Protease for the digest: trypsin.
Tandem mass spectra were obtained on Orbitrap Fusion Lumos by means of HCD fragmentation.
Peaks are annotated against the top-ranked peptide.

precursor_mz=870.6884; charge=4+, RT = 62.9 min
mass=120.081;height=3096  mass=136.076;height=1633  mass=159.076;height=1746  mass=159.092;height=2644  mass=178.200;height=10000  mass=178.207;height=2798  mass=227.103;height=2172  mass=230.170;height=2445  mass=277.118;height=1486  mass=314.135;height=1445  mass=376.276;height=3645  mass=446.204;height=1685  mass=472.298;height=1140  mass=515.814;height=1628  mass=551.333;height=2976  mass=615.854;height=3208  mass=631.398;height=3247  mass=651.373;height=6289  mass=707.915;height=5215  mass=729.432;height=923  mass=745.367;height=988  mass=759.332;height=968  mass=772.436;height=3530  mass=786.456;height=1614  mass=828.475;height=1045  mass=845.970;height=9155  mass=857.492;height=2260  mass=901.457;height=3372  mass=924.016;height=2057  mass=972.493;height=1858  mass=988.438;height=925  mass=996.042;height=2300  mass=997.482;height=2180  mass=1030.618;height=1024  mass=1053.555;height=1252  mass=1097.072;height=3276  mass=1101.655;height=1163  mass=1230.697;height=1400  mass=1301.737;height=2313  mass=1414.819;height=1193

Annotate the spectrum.
y1 +K[+229.1629]: 376.276
y4 +PGT: 631.398
y7^2+ +GVR: 472.298
y8 +S: 1030.618
y8^2+: 515.814
y9 +A: 1101.655
y9^2+: 551.333
y10 +E: 1230.697
y10^2+: 615.854
y11 +A: 1301.737
y11^2+: 651.373
y12 +I: 1414.819
y12^2+: 707.915
y13^2+ +E: 772.436
y14^2+ +F: 845.970
y16^2+ +GV: 924.016
y18^2+ +GS: 996.042
y19^2+ +D: 1053.555
y20^2+ +S: 1097.072
b2 +SA: 159.076
b10: 988.438
PE internal: 227.103
FE internal: 277.118
PES internal: 314.135
PGYQ internal: 446.204
PGYQWL internal: 745.367
immonium F: 120.081
immonium Y: 136.076
immonium W: 159.092
intact tag: 230.170

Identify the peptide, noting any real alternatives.
SAAPESPGYQWLSDGSGVFEIAEASGVRPGTK[+229.1629]
Posterior probability: 0.99
Other possibilities: none close

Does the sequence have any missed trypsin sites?
It has none.